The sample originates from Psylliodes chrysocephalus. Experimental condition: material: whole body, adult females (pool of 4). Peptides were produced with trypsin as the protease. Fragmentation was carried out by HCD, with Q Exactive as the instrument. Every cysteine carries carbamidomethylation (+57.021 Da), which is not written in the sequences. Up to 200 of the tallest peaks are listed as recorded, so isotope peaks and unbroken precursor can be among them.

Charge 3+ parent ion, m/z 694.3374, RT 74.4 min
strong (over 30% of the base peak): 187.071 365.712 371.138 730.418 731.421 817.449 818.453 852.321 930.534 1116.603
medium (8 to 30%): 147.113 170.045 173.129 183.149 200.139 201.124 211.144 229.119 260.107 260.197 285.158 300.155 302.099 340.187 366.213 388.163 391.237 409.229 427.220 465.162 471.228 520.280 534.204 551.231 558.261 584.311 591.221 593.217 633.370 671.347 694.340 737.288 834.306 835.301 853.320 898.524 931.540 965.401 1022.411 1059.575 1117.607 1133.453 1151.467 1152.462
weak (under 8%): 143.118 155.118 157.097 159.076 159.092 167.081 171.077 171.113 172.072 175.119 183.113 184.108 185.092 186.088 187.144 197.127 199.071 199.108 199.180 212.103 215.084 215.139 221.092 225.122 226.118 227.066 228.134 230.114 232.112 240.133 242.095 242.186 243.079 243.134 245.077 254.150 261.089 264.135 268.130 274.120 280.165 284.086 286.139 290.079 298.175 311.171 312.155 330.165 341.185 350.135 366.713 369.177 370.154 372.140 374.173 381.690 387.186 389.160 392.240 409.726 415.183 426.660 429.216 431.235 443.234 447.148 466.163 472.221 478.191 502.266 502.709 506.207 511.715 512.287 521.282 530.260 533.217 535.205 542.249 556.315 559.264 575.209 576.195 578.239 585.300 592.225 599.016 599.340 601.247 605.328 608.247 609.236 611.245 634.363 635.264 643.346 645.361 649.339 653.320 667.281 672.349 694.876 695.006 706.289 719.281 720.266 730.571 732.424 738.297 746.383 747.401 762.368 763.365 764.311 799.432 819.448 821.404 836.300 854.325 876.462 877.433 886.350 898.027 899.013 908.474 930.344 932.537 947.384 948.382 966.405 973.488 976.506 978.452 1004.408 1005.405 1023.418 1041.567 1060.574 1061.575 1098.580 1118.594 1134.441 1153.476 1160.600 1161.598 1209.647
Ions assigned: 143.118 int(LG-28); 147.113 y1; 157.097 int(SP-28); 159.076 int(GE-28); 167.081 int(SP-18); 171.113 int(LG); 173.129 int(LS-28); 183.113 int(LS-18); 183.149 int(PI-28); 185.092 int(SP); 187.071 int(GE); 201.124 int(LS); 211.144 int(PI); 215.139 int(EL-28); 221.092 int(YG); 225.122 int(EL-18); 227.066 int(ED-18); 229.119 int(DL); 232.112 a2; 242.095 b2-18; 242.186 y2-18; 243.079 b2-17; 243.134 int(EL); 245.077 int(ED); 260.107 b2; 260.197 y2; 261.089 int(EM); 280.165 int(LSP-18); 284.086 int(GED-18); 286.139 int(DLG); 298.175 int(LSP); 300.155 int(LGE); 302.099 int(GED); 312.155 int(ELS-18); 330.165 int(ELS); 340.187 int(PIE); 350.135 int(YGE); 365.712 y6^2+; 366.213 y6^2+ isotope; 366.713 y6^2+ 2nd isotope; 370.154 b3-18; 371.138 b3-17; 372.140 b3-17 isotope; 374.173 int(IEM); 387.186 int(GELS); 388.163 b3; 391.237 y3; 392.240 y3 isotope; 409.229 y7^2+; 415.183 int(GEDL); 427.220 int(ELSP); 465.162 int(YGED); 466.163 int(YGED) isotope; 471.228 int(PIEM); 478.191 int(QYGE); 502.266 y4-18; 520.280 y4; 521.282 y4 isotope; 533.217 b4-18; 534.204 b4-17; 535.205 b4-17 isotope; 551.231 b4; 584.311 int(PIEML); 591.221 b5-17; 592.225 b5-17 isotope; 608.247 b5; 633.370 y5; 694.340 p^3+; 719.281 b6-18; 720.266 b6-17; 730.418 y6; 731.421 y6 isotope; 732.424 y6 2nd isotope; 737.288 b6; 738.297 b6 isotope; 799.432 y7-18; 817.449 y7; 818.453 y7 isotope; 834.306 b7-18; 852.321 b7; 853.320 b7 isotope; 854.325 b7 2nd isotope; 930.534 y8; 931.540 y8 isotope; 932.537 y8 2nd isotope; 965.401 b8; 966.405 b8 isotope; 1004.408 b9-18; 1005.405 b9-17; 1041.567 y9-18; 1059.575 y9; 1060.574 y9 isotope; 1061.575 y9 2nd isotope; 1098.580 y10-18; 1116.603 y10; 1117.607 y10 isotope; 1133.453 b10-18; 1134.441 b10-17; 1151.467 b10; 1152.462 b10 isotope
First choice: QMQYGEDLGELSPIEMLK (near certain)
Molecular formula: C90H145N21O31S2
Precursor error: +2.3 ppm
Explained intensity: 76%
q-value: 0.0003
Source protein: Uncharacterized protein (PSYICH_LOCUS1702, A0A9P0CBI3)